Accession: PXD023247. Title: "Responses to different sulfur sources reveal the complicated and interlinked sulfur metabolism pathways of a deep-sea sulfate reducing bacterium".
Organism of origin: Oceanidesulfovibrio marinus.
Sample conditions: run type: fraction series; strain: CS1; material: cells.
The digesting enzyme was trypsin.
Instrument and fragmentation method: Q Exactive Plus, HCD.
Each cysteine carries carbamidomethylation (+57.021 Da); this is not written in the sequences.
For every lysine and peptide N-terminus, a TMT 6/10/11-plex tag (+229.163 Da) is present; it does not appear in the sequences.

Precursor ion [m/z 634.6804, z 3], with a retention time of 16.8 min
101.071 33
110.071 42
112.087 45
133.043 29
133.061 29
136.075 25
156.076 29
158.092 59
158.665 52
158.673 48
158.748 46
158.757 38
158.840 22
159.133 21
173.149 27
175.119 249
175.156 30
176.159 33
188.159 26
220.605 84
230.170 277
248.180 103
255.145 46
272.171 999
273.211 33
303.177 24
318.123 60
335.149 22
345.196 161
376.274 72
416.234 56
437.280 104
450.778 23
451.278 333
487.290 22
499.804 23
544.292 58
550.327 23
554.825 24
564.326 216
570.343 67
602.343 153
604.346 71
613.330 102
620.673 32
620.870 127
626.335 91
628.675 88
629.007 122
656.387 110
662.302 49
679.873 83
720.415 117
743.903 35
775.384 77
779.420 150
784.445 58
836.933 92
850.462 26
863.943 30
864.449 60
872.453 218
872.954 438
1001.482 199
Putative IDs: {"DAQKPELAQQCR": "confident"}
Mods: only the fixed ones
Chemical formula: C74[13C]8H138N22[15N]2O25S
Precursor error: -0.1 ppm
Matched intensity: 45%
Backbone bonds with an ion: 11 of 11
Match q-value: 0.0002
Order not shown by the fragments: none
Annotated peaks: 101.071 -> immonium Q; 112.087 -> immonium R-NH3; 133.043 -> immonium C(cam); 158.092 -> y1-NH3; 175.119 -> y1; 230.170 -> intact tag; 318.123 -> y2-NH3; 335.149 -> y2; 345.196 -> b1; 416.234 -> b2; 451.278 -> b4++; 499.804 -> b5++; 544.292 -> b3; 564.326 -> b6++; 620.870 -> b7++; 628.675 -> prec-H2O+++; 629.007 -> prec-NH3+++; 656.387 -> b8++; 662.302 -> y5; 679.873 -> y9++; 720.415 -> b9++; 743.903 -> y10++; 775.384 -> y6; 779.420 -> y11++; 784.445 -> b10++; 1001.482 -> y8